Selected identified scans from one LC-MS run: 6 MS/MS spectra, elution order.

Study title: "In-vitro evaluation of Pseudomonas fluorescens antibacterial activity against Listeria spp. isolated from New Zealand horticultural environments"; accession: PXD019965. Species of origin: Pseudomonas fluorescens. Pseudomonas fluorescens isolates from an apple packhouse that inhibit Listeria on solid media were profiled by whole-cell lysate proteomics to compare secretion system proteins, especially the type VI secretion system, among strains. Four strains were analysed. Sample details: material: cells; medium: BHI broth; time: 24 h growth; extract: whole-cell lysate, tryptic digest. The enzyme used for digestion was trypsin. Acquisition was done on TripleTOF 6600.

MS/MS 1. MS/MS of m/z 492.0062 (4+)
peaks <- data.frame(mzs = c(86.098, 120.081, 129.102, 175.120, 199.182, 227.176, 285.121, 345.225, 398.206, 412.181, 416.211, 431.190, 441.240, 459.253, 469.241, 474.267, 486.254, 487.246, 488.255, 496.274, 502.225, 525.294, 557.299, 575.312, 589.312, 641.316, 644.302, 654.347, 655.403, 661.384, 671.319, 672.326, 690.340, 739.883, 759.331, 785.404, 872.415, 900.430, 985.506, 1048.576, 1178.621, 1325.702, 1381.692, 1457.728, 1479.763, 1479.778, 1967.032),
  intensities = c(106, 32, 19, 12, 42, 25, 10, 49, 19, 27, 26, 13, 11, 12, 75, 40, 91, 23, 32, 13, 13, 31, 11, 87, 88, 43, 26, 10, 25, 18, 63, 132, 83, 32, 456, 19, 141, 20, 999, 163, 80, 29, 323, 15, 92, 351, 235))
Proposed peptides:
1. SGGTIAPGFEGGQQPLHRR: 0.90
Elemental formula: C84H133N29O26
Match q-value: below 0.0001
Residues the ladder does not order: S1-I5, G12-R18
Assigned peaks: y1 +R at 175.120, y8++ at 496.274, y9 +G at 1048.576, y10++ +E at 589.312, y12 +GF at 1381.692, y13++ +P at 739.883, b5 at 416.211, b6 +A at 487.246, b8 +PG at 641.316, y5-NH3 at 661.384, y7-NH3++ at 459.253, b4-H2O at 285.121, b5-H2O at 398.206, b6-H2O at 469.241, internal PGFE at 431.190, imm. L/I at 86.098, imm. F at 120.081

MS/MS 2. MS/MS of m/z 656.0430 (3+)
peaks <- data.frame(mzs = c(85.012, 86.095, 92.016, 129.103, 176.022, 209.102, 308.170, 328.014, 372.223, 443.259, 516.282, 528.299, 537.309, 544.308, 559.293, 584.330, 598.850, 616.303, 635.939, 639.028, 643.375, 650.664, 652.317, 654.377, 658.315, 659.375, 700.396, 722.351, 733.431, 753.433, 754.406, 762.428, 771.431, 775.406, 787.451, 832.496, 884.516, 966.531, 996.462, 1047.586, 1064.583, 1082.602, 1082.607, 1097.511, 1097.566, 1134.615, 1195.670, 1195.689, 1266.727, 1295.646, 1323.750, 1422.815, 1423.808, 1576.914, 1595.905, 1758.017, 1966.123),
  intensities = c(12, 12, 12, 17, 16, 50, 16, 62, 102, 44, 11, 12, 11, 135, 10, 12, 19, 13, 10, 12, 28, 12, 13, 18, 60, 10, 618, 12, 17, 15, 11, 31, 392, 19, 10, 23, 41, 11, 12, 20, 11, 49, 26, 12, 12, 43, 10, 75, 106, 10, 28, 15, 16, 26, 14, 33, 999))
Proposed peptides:
1. AHVTKPVVSYIAGVTAPAGK: 0.99
Elemental formula: C90H148N24O25
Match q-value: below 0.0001
Residues the ladder does not order: A1-H2, T4-K5, P6-V7, P17-K20
Assigned peaks: y4 at 372.223, y5 +A at 443.259, y6 +T at 544.308, y7 +V at 643.375, y8 +G at 700.396, y9 +A at 771.431, y10 +I at 884.516, y11 +Y at 1047.586, y12 +S at 1134.615, y18 at 1758.017, b2 +AH at 209.102, b3 +V at 308.170, b5 +TK at 537.309, b7 +PV at 733.431, b8 +V at 832.496, b10 +SY at 1082.602, b11 +I at 1195.689, b12 +A at 1266.727, b13 +G at 1323.750, b14 +V at 1422.815, b15++ +T at 762.428, y1-H2O at 129.103, y9-H2O at 753.433, y9-NH3 at 754.406, y12-NH3++ at 559.293, b10-H2O at 1064.583, internal PVVSYI at 659.375, imm. L/I at 86.095, b14 M+1 at 1423.808

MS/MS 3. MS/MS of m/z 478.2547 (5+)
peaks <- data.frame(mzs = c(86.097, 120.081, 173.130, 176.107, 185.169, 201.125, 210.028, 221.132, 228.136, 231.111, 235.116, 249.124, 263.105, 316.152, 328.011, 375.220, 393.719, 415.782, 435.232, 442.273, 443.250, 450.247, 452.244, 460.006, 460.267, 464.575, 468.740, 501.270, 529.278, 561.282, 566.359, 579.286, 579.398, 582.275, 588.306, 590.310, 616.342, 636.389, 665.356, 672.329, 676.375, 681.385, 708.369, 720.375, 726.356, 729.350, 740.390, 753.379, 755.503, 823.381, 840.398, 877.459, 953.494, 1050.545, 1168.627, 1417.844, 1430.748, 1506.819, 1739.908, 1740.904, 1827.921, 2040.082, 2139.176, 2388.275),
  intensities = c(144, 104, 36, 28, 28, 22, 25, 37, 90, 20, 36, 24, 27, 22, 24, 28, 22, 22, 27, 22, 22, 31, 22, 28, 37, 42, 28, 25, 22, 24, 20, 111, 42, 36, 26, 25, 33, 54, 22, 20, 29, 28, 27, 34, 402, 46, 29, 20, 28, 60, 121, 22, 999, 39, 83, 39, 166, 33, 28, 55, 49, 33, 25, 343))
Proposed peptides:
1. FTVLVSPHVNKDARDQYEIR: 0.90
Elemental formula: C106H167N31O32
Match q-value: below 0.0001
Residues the ladder does not order: F1-T2, L4-V5, P7-D12, A13-R14, Q16-R20
Assigned peaks: y5 at 708.369, y6 +D at 823.381, y8 +AR at 1050.545, y14 at 1740.904, y15 +S at 1827.921, y17 +LV at 2040.082, y18 +V at 2139.176, b2 +FT at 249.124, b2-H2O at 231.111, a2 at 221.132, imm. L/I at 86.097, imm. F at 120.081

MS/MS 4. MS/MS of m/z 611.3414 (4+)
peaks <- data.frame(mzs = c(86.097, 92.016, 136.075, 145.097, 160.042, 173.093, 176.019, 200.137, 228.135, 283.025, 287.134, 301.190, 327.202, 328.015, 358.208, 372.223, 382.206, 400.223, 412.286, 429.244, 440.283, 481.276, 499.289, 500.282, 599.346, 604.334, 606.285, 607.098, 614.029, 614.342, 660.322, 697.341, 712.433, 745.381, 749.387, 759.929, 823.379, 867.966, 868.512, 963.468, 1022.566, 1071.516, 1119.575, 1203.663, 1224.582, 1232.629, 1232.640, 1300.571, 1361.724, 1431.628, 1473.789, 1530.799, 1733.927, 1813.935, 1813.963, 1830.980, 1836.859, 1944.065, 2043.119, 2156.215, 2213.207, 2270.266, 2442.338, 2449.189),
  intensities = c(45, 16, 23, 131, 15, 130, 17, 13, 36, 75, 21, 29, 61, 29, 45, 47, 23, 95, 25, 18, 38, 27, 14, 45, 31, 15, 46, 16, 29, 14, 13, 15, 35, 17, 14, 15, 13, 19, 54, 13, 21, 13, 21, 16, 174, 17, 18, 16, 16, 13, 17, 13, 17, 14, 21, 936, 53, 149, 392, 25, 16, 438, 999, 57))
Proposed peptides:
1. TAGGIVLPGSAAEKANHGVIVAAGPGK: 0.99
Elemental formula: C107H180N32O33
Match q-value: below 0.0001
Residues the ladder does not order: T1-A2, G9-A11, A12-H17, G18-V19, P25-K27
Assigned peaks: y3 +PGK at 301.190, y4 +G at 358.208, y5 +A at 429.244, y6 +A at 500.282, y7 +V at 599.346, y8 +I at 712.433, y10 +GV at 868.512, y16++ at 759.929, y19 +GSA at 1733.927, y20 +P at 1830.980, y21 +L at 1944.065, y22 +V at 2043.119, y23 +I at 2156.215, y24 +G at 2213.207, y25 +G at 2270.266, b2 +TA at 173.093, b4 +GG at 287.134, b5 +I at 400.223, b6 +V at 499.289, y20-NH3 at 1813.963, b5-H2O at 382.206, b6-H2O at 481.276, a2 at 145.097, a5 at 372.223, precursor at 2442.338, internal GGI at 228.135, internal GGIV at 327.202, imm. L/I at 86.097

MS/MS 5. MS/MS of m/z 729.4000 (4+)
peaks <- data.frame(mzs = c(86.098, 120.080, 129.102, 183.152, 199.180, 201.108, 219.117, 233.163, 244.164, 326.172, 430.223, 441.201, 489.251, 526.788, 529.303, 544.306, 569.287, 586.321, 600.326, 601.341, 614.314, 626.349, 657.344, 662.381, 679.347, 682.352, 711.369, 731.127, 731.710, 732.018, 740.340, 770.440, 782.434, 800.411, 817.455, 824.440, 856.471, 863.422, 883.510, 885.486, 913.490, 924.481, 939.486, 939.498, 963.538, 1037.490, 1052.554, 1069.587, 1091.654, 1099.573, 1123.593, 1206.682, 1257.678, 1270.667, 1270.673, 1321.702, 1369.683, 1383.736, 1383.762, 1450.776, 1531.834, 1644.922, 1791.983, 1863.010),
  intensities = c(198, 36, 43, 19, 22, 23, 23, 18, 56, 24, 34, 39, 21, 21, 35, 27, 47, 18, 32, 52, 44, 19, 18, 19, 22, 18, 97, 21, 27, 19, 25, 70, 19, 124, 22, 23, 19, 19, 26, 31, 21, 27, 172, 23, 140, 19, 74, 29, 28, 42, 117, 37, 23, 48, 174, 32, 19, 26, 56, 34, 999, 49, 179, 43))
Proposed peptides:
1. AKVGEEPLDIAFIPLDDKPTYTLLQK: 0.90
Elemental formula: C135H216N30O41
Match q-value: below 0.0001
Residues the ladder does not order: A1-E6, P14-L15, P19-K26
Assigned peaks: y8 at 963.538, y9 +K at 1091.654, y10 +D at 1206.682, y11 +D at 1321.702, y13 +PL at 1531.834, y14 +I at 1644.922, y15 +F at 1791.983, y16 +A at 1863.010, b6 at 614.314, b7 +P at 711.369, b8 +L at 824.440, b9 +D at 939.486, b10 +I at 1052.554, b10++ at 526.788, b11 +A at 1123.593, b12 +F at 1270.667, b13 +I at 1383.762, y1-H2O at 129.102, a6 at 586.321, internal PLD at 326.172, imm. L/I at 86.098, imm. F at 120.080

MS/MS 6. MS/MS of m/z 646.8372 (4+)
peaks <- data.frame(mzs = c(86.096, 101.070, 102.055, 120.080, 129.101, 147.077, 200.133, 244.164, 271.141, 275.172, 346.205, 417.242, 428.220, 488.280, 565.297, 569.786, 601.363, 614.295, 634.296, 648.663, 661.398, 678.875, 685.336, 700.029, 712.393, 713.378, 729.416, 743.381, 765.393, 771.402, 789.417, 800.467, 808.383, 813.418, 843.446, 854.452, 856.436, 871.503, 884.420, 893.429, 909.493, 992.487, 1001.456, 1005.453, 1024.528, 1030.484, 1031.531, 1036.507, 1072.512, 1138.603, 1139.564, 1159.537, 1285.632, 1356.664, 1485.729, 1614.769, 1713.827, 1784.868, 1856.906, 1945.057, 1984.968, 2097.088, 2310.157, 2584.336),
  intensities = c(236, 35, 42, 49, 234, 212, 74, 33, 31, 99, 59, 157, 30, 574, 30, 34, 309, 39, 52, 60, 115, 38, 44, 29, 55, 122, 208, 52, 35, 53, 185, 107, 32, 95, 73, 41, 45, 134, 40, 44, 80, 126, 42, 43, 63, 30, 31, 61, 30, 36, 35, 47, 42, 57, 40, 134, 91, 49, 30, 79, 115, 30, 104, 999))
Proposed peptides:
1. VGEGIEKPVDNFAEEVAAQLAAAKQ: 0.99
Elemental formula: C113H182N30O39
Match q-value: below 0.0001
Residues the ladder does not order: V1-K7, P8-V9
Assigned peaks: y1 +Q at 147.077, y2 +K at 275.172, y3 +A at 346.205, y4 +A at 417.242, y5 +A at 488.280, y6 +L at 601.363, y7 +Q at 729.416, y8 +A at 800.467, y9 +A at 871.503, b7 at 713.378, b9 +PV at 909.493, b10 +D at 1024.528, b11++ +N at 569.786, b12 +F at 1285.632, b13 +A at 1356.664, b14 +E at 1485.729, b15 +E at 1614.769, b16 +V at 1713.827, b17 +A at 1784.868, b19++ +AQ at 992.487, b20 +L at 2097.088, b23 +AAA at 2310.157, b24+++ +K at 813.418, y7-NH3 at 712.393, b17-NH3++ at 884.420, a2 at 129.101, internal AAQ at 271.141, imm. L/I at 86.096, imm. Q at 101.070, imm. E at 102.055, imm. F at 120.080